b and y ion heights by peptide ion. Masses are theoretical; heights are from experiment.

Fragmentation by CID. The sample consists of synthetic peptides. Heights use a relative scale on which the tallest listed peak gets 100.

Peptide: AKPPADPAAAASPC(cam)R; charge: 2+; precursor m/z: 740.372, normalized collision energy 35
(1305.626 1) (b14+)
(1280.605 2) (y13+)
(1183.552 2) (y12+)
(1145.595 1) (b13+)
(1086.500 1) (y11+)
(1048.542 1) (b12+)
(1015.463 1) (y10+)
(961.510 1) (b11+)
(900.436 15) (y9+)
(890.473 1) (b10+)
(819.436 1) (b9+)
(803.383 1) (y8+)
(748.399 1) (b8+)
(732.346 2) (y7+)
(704.854 1) (y14++)
(677.362 1) (b7+)
(661.309 1) (y6+)
(653.316 1) (b14++)
(640.806 100) (y13++)
(592.280 1) (y12++)
(590.271 1) (y5+)
(580.309 7) (b6+)
(573.301 1) (b13++)
(519.234 1) (y4+)
(508.235 1) (y10++)
(481.259 1) (b11++)
(465.282 1) (b5+)
(432.202 1) (y3+)
(410.222 1) (b9++)
(402.195 1) (y8++)
(394.245 1) (b4+)
(339.184 1) (b7++)
(335.150 1) (y2+)
(297.192 1) (b3+)

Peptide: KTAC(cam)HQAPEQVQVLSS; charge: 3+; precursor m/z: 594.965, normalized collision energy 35
(1322.670 1) (y12+)
(1250.595 1) (b11+)
(1057.552 1) (y10+)
(1023.468 1) (b9+)
(986.515 2) (y9+)
(894.425 1) (b8+)
(889.463 1) (y8+)
(839.422 21) (b15++)
(827.896 14) (y15++)
(797.372 21) (b7+)
(795.906 100) (b14++)
(777.372 3) (y14++)
(760.420 2) (y7+)
(739.364 36) (b13++)
(726.335 2) (b6+)
(689.830 14) (b12++)
(661.839 2) (y12++)
(632.361 1) (y6+)
(625.801 3) (b11++)
(598.277 1) (b5+)
(576.267 17) (b10++)
(533.293 8) (y5+)
(512.237 4) (b9++)
(461.218 1) (b4+)
(405.234 2) (y4+)
(399.190 4) (b7++)
(363.671 2) (b6++)
(306.166 2) (y3+)
(301.187 1) (b3+)
(231.112 1) (b4++)
(230.150 1) (b2+)
(193.082 5) (y2+)

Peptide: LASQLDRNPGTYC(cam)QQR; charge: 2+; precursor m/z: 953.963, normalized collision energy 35
(1732.807 5) (b15+)
(1604.749 2) (b14+)
(1476.690 3) (b13+)
(1316.659 3) (b12+)
(1279.596 2) (y10+)
(1153.596 1) (b11+)
(1123.495 11) (y9+)
(1052.548 3) (b10+)
(1009.452 36) (y8+)
(995.527 1) (b9+)
(912.399 6) (y7+)
(898.474 18) (b8+)
(897.421 7) (y15++)
(861.902 5) (y14++)
(855.378 5) (y6+)
(818.386 4) (y13++)
(784.431 8) (b7+)
(754.357 6) (y12++)
(754.330 6) (y5+)
(640.302 100) (y10++)
(628.330 2) (b6+)
(591.267 3) (y4+)
(577.302 1) (b11++)
(562.251 2) (y9++)
(513.303 2) (b5+)
(505.230 1) (y8++)
(431.236 2) (y3+)
(400.219 2) (b4+)
(303.178 1) (y2+)

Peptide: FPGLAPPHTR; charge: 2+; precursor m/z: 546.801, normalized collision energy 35
(945.526 1) (y9+)
(918.483 1) (b9+)
(848.474 18) (y8+)
(817.436 1) (b8+)
(791.452 4) (y7+)
(680.377 1) (b7+)
(678.368 46) (y6+)
(607.331 100) (y5+)
(583.324 1) (b6+)
(510.278 4) (y4+)
(486.271 45) (b5+)
(473.267 35) (y9++)
(424.741 6) (y8++)
(415.234 13) (b4+)
(413.226 1) (y3+)
(409.221 1) (b8++)
(396.230 1) (y7++)
(339.688 9) (y6++)
(304.169 4) (y5++)
(302.150 4) (b3+)
(276.167 1) (y2+)
(245.128 3) (b2+)
(175.119 1) (y1+)

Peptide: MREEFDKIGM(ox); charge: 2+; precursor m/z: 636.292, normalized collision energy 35
(1140.535 1) (y9+)
(1106.530 13) (b9+)
(1049.508 40) (b8+)
(984.434 8) (y8+)
(936.424 69) (b7+)
(855.392 3) (y7+)
(808.329 91) (b6+)
(726.349 12) (y6+)
(693.302 20) (b5+)
(579.281 10) (y5+)
(553.769 61) (b9++)
(546.234 29) (b4+)
(525.258 100) (b8++)
(492.721 1) (y8++)
(468.716 7) (b7++)
(464.254 33) (y4+)
(428.199 1) (y7++)
(417.191 6) (b3+)
(404.668 1) (b6++)
(363.678 1) (y6++)
(347.155 1) (b5++)
(336.159 14) (y3+)
(290.144 1) (y5++)
(288.149 7) (b2+)
(223.075 23) (y2+)

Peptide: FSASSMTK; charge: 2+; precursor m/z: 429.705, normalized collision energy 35
(712.297 9) (b7+)
(711.334 27) (y7+)
(624.302 100) (y6+)
(611.249 1) (b6+)
(553.265 20) (y5+)
(480.209 1) (b5+)
(466.233 5) (y4+)
(393.177 2) (b4+)
(379.201 2) (y3+)
(356.171 1) (y7++)
(312.655 1) (y6++)
(306.145 1) (b3+)
(277.136 1) (y5++)
(248.160 2) (y2+)
(235.108 34) (b2+)
(147.113 2) (y1+)

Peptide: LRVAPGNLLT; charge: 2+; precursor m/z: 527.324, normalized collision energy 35
(934.583 3) (b9+)
(821.499 20) (b8+)
(784.456 1) (y8+)
(708.415 2) (b7+)
(685.388 1) (y7+)
(614.351 16) (y6+)
(594.372 1) (b6+)
(537.351 1) (b5+)
(470.782 1) (y9++)
(467.795 100) (b9++)
(460.277 1) (y4+)
(440.298 16) (b4+)
(411.253 21) (b8++)
(369.261 1) (b3+)
(354.711 1) (b7++)
(346.234 1) (y3+)
(297.690 1) (b6++)
(270.192 1) (b2+)
(269.179 1) (b5++)
(233.150 3) (y2+)

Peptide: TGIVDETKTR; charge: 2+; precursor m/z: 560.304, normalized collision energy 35
(1018.553 1) (y9+)
(961.531 3) (y8+)
(945.489 4) (b9+)
(848.447 81) (y7+)
(844.441 3) (b8+)
(749.379 100) (y6+)
(716.346 2) (b7+)
(634.352 31) (y5+)
(615.298 3) (b6+)
(509.780 21) (y9++)
(505.309 23) (y4+)
(486.256 8) (b5+)
(481.269 37) (y8++)
(424.727 52) (y7++)
(404.262 9) (y3+)
(375.193 6) (y6++)
(371.229 6) (b4+)
(317.680 2) (y5++)
(276.167 11) (y2+)
(272.160 32) (b3+)
(175.119 3) (y1+)
(159.076 1) (b2+)

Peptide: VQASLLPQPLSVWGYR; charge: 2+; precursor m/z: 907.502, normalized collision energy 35
(1714.927 1) (y15+)
(1639.884 1) (b15+)
(1586.869 1) (y14+)
(1515.832 2) (y13+)
(1476.821 1) (b14+)
(1428.800 2) (y12+)
(1419.799 2) (b13+)
(1315.716 13) (y11+)
(1233.720 3) (b12+)
(1202.632 100) (y10+)
(1134.652 1) (b11+)
(1105.579 2) (y9+)
(1047.620 3) (b10+)
(977.520 13) (y8+)
(934.536 1) (b9+)
(880.468 1) (y7+)
(857.967 1) (y15++)
(837.483 5) (b8+)
(793.938 3) (y14++)
(767.383 4) (y6+)
(758.420 1) (y13++)
(714.904 1) (y12++)
(709.424 1) (b7+)
(680.352 2) (y5+)
(658.362 1) (y11++)
(612.372 14) (b6+)
(601.819 2) (y10++)
(581.283 5) (y4+)
(553.293 1) (y9++)
(499.287 3) (b5+)
(489.264 1) (y8++)
(395.204 4) (y3+)
(386.203 1) (b4+)
(338.182 1) (y2+)
(299.171 1) (b3+)

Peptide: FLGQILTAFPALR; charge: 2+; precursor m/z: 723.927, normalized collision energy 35
(1299.778 2) (y12+)
(1272.735 6) (b12+)
(1186.694 13) (y11+)
(1159.651 3) (b11+)
(1129.673 2) (y10+)
(1088.614 1) (b10+)
(1001.614 31) (y9+)
(991.561 46) (b9+)
(888.530 91) (y8+)
(844.493 33) (b8+)
(775.446 66) (y7+)
(773.456 12) (b7+)
(674.398 47) (y6+)
(672.408 27) (b6+)
(650.393 7) (y12++)
(603.361 100) (y5+)
(593.851 6) (y11++)
(565.340 5) (y10++)
(559.324 27) (b5+)
(501.311 4) (y9++)
(456.293 90) (y4+)
(446.240 13) (b4+)
(388.227 9) (y7++)
(359.240 2) (y3+)
(318.181 1) (b3+)
(288.203 2) (y2+)
(261.160 6) (b2+)

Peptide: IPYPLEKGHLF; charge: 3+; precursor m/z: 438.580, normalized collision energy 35
(1035.562 1) (b9+)
(940.525 7) (y8+)
(843.472 1) (y7+)
(730.388 1) (y6+)
(713.387 1) (b6+)
(601.346 77) (y5+)
(600.824 100) (y10++)
(584.344 4) (b5+)
(574.827 15) (b10++)
(552.298 22) (y9++)
(518.285 14) (b9++)
(473.251 1) (y4+)
(471.260 13) (b4+)
(470.766 13) (y8++)
(422.240 4) (y7++)
(421.245 13) (b7++)
(416.229 5) (y3+)
(374.207 2) (b3+)
(365.698 2) (y6++)
(301.176 1) (y5++)
(279.170 3) (y2+)
(237.129 1) (y4++)
(211.144 3) (b2+)
(166.086 13) (y1+)

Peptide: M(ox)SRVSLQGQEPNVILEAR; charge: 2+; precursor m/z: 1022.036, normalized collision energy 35
(1896.030 2) (y17+)
(1868.953 10) (b17+)
(1808.998 1) (y16+)
(1797.916 13) (b16+)
(1668.874 3) (b15+)
(1652.897 9) (y15+)
(1555.790 5) (b14+)
(1553.828 4) (y14+)
(1466.796 4) (y13+)
(1442.706 6) (b13+)
(1353.712 7) (y12+)
(1343.637 2) (b12+)
(1229.594 3) (b11+)
(1225.654 20) (y11+)
(1132.542 29) (b10+)
(1040.573 11) (y9+)
(1003.499 100) (b9+)
(948.518 17) (y17++)
(911.531 62) (y8+)
(905.003 7) (y16++)
(899.462 1) (b16++)
(875.440 10) (b8+)
(834.941 2) (b15++)
(826.952 6) (y15++)
(818.419 8) (b7+)
(814.478 11) (y7+)
(778.398 5) (b14++)
(777.418 3) (y14++)
(733.902 7) (y13++)
(721.856 2) (b13++)
(690.360 3) (b6+)
(677.360 2) (y12++)
(615.301 2) (b11++)
(613.330 2) (y11++)
(601.367 7) (y5+)
(577.276 2) (b5+)
(566.774 1) (b10++)
(502.253 2) (b9++)
(490.244 1) (b4+)
(488.283 8) (y4+)
(391.176 1) (b3+)

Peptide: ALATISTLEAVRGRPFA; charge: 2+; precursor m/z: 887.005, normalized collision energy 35
(1701.965 1) (y16+)
(1588.881 1) (y15+)
(1536.886 1) (b15+)
(1517.844 1) (y14+)
(1439.833 3) (b14+)
(1416.796 2) (y13+)
(1303.712 11) (y12+)
(1283.732 5) (b13+)
(1226.710 24) (b12+)
(1216.680 6) (y11+)
(1115.632 5) (y10+)
(1070.609 2) (b11+)
(1002.548 6) (y9+)
(971.541 6) (b10+)
(900.504 2) (b9+)
(873.505 27) (y8+)
(851.486 100) (y16++)
(842.481 39) (b16++)
(802.468 6) (y7+)
(794.944 12) (y15++)
(771.461 2) (b8+)
(768.946 4) (b15++)
(759.425 11) (y14++)
(720.420 77) (b14++)
(708.902 6) (y13++)
(703.400 6) (y6+)
(658.377 3) (b7+)
(652.359 9) (y12++)
(642.370 1) (b13++)
(608.844 3) (y11++)
(558.320 3) (y10++)
(557.329 2) (b6+)
(547.299 28) (y5+)
(501.778 1) (y9++)
(490.277 4) (y4+)
(470.297 3) (b5+)
(437.256 11) (y8++)
(357.213 7) (b4+)
(334.176 7) (y3+)
(256.166 1) (b3+)